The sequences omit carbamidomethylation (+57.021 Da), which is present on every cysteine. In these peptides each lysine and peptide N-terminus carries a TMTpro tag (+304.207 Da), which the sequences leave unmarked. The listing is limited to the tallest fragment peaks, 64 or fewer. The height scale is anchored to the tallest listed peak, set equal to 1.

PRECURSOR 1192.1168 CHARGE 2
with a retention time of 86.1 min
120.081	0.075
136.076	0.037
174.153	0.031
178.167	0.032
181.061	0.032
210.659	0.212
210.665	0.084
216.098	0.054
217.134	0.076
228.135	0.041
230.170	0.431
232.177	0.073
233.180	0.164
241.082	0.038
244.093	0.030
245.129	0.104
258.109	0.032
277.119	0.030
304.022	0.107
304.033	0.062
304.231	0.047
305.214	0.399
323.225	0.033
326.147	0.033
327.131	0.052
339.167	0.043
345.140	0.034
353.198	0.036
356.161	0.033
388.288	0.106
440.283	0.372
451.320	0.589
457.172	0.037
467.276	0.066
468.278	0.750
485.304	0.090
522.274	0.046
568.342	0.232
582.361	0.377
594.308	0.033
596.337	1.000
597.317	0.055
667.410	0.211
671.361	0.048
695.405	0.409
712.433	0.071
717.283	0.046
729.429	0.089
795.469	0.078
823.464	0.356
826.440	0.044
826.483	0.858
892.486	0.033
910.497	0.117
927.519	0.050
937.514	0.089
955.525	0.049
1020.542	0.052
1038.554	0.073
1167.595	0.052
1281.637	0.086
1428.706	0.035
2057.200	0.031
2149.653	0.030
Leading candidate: YQVQSQENFEPFMK (near certain, 99%)
Modified residues: only the fixed ones | Precursor error: +0.6 ppm | Share of listed intensity explained: 75% | Bonds covered: 13 of 13 | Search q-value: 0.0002 | From protein: Fatty acid-binding protein, liver (Fabp1, P02692) | Residues whose order the peaks leave open: none
Ion assignments:
120.081	0.075 imm(F)
136.076	0.037 imm(Y)
174.153	0.031 none
178.167	0.032 none
181.061	0.032 none
210.659	0.212 none
210.665	0.084 none
216.098	0.054 int QS
217.134	0.076 int PF-CO
228.135	0.041 int QV
230.170	0.431 none
232.177	0.073 none
233.180	0.164 none
241.082	0.038 none
244.093	0.030 int EN
245.129	0.104 int PF
258.109	0.032 int QE
277.119	0.030 int FE
304.022	0.107 none
304.033	0.062 none
304.231	0.047 none
305.214	0.399 tag ion
323.225	0.033 none
326.147	0.033 none
327.131	0.052 int SQE-H2O
339.167	0.043 none
345.140	0.034 int SQE
353.198	0.036 none
356.161	0.033 none
388.288	0.106 none
440.283	0.372 a1
451.320	0.589 y1
457.172	0.037 none
467.276	0.066 none
468.278	0.750 b1
485.304	0.090 none
522.274	0.046 none
568.342	0.232 a2
582.361	0.377 y2
594.308	0.033 none
596.337	1.000 b2
597.317	0.055 none
667.410	0.211 a3
671.361	0.048 none
695.405	0.409 b3
712.433	0.071 none
717.283	0.046 none
729.429	0.089 y3
795.469	0.078 a4
823.464	0.356 b4
826.440	0.044 none
826.483	0.858 y4
892.486	0.033 b5-H2O
910.497	0.117 b5
927.519	0.050 none
937.514	0.089 y5-H2O
955.525	0.049 y5
1020.542	0.052 b6-H2O
1038.554	0.073 b6
1167.595	0.052 b7
1281.637	0.086 b8
1428.706	0.035 b9
2057.200	0.031 none
2149.653	0.030 none

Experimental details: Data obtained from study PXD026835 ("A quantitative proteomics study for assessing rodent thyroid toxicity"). In terms of species, the sample is from Rattus norvegicus. Sample details: strain: Wistar (RjHan:WI), male; material: liver; fraction: 1. The digesting enzyme was trypsin. These are HCD spectra acquired on Q Exactive HF.